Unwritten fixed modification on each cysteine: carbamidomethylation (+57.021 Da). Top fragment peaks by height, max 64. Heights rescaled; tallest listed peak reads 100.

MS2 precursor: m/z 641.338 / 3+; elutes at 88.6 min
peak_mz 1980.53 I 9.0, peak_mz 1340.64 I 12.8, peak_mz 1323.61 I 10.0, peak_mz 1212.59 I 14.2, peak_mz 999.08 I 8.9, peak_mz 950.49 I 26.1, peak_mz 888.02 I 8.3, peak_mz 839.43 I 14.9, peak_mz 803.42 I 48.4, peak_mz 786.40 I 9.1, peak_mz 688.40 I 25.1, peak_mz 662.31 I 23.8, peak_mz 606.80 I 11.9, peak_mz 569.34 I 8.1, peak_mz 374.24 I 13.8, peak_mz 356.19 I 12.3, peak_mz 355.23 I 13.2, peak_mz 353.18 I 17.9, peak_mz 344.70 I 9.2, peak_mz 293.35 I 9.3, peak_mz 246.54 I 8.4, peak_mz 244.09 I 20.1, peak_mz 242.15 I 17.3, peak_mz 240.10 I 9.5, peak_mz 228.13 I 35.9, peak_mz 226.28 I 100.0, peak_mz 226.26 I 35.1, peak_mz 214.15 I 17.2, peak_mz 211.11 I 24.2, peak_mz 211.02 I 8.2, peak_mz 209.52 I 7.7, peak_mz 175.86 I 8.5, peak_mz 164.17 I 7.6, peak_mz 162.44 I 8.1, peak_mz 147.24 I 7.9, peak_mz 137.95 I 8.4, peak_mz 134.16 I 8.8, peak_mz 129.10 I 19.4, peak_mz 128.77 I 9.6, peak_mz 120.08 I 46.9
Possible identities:
  VQQLLQDFFN(deam)GKELNK | 0.99
PTMs: deamidation on N10 | Elemental formula: C87H136N22O27 | Backbone bonds with an ion: 8 of 15
Ion assignments:
peak_mz 1980.53 I 9.0 ion ?, peak_mz 1340.64 I 12.8 ion y_11, peak_mz 1323.61 I 10.0 ion y_11-NH3, peak_mz 1212.59 I 14.2 ion y_10, peak_mz 999.08 I 8.9 ion ?, peak_mz 950.49 I 26.1 ion y_8, peak_mz 888.02 I 8.3 ion ?, peak_mz 839.43 I 14.9 ion y_14-NH3^2+, peak_mz 803.42 I 48.4 ion y_7, peak_mz 786.40 I 9.1 ion y_7-NH3, peak_mz 688.40 I 25.1 ion y_6, peak_mz 662.31 I 23.8 ion y_11-NH3^2+, peak_mz 606.80 I 11.9 ion y_10^2+, peak_mz 569.34 I 8.1 ion ?, peak_mz 374.24 I 13.8 ion y_3, peak_mz 356.19 I 12.3 ion b_3, peak_mz 355.23 I 13.2 ion QLL internal, peak_mz 353.18 I 17.9 ion ?, peak_mz 344.70 I 9.2 ion y_6^2+, peak_mz 293.35 I 9.3 ion ?, peak_mz 246.54 I 8.4 ion ?, peak_mz 244.09 I 20.1 ion QD internal, peak_mz 242.15 I 17.3 ion QL internal, peak_mz 240.10 I 9.5 ion ?, peak_mz 228.13 I 35.9 ion b_2, peak_mz 226.28 I 100.0 ion ?, peak_mz 226.26 I 35.1 ion ?, peak_mz 214.15 I 17.2 ion QL-CO internal, peak_mz 211.11 I 24.2 ion b_2-NH3, peak_mz 211.02 I 8.2 ion ?, peak_mz 209.52 I 7.7 ion ?, peak_mz 175.86 I 8.5 ion ?, peak_mz 164.17 I 7.6 ion ?, peak_mz 162.44 I 8.1 ion ?, peak_mz 147.24 I 7.9 ion ?, peak_mz 137.95 I 8.4 ion ?, peak_mz 134.16 I 8.8 ion ?, peak_mz 129.10 I 19.4 ion y_1-H2O, peak_mz 128.77 I 9.6 ion ?, peak_mz 120.08 I 46.9 ion immonium F

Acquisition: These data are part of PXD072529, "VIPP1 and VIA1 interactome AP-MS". Species in the dataset: Synechocystis sp. PCC 6803 and Chlamydomonas reinhardtii. Sample conditions: extract: co-immunoprecipitation eluate, in-gel trypsin digest. enzyme=trypsin. Precursors were fragmented using HCD.